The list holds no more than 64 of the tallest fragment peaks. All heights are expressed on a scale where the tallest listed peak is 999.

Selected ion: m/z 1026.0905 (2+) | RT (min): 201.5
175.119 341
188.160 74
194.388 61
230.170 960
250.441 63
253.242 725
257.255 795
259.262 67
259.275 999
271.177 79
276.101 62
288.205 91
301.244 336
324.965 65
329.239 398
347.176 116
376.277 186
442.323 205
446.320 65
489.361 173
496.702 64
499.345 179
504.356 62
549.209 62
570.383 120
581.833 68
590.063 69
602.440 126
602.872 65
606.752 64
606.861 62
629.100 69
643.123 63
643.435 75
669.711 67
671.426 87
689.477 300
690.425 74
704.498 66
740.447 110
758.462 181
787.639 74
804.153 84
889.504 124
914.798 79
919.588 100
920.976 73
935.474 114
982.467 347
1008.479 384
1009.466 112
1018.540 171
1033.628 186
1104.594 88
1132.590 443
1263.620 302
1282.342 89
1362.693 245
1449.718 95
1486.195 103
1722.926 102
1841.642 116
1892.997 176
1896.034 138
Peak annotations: tag ion (230.170), a1 (301.244), b1 (329.239), y1 (376.277), b2 (442.323), y2 (489.361), b3 (499.345), b4 (570.383), y8++ (581.833), y3 (602.440), a5 (643.435), b5 (671.426), y4 (689.477), b6-H2O (740.447), b6 (758.462), b7 (889.504), y6 (919.588), b8 (1018.540), y7 (1033.628), a9 (1104.594), b9 (1132.590), b10 (1263.620), b11 (1362.693), b12 (1449.718), y14 (1722.926)
Assignment: (+229.16)-VIGATSMENMVSLLK(+229.16)
Confidence: 0.99
Theoretical neutral mass: 2050.1572 Da; Precursor error: +4.5 ppm; Matched intensity: 46%; Backbone bonds with an ion: 14 of 14; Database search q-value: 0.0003; Source protein: 6-phosphogluconate dehydrogenase, decarboxylating (MGAL_10B021916, A0A8B6H4C2); Location: 103-117; Organism: Mytilus galloprovincialis; Precursor neutral mass: 2050.166 Da; Order not fixed by the main ion series: none

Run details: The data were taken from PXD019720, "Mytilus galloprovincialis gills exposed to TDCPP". The material is from Mytilus galloprovincialis. The sample: run type: fraction series; material: gills; mixed conditions: control, solvent control (acetone) and TDCPP 10 µg/L at 7 and 28 days; extract: high pH reversed-phase peptide fraction; fraction: fraction 8. Digestion protease: trypsin. Recorded on LTQ Orbitrap Elite.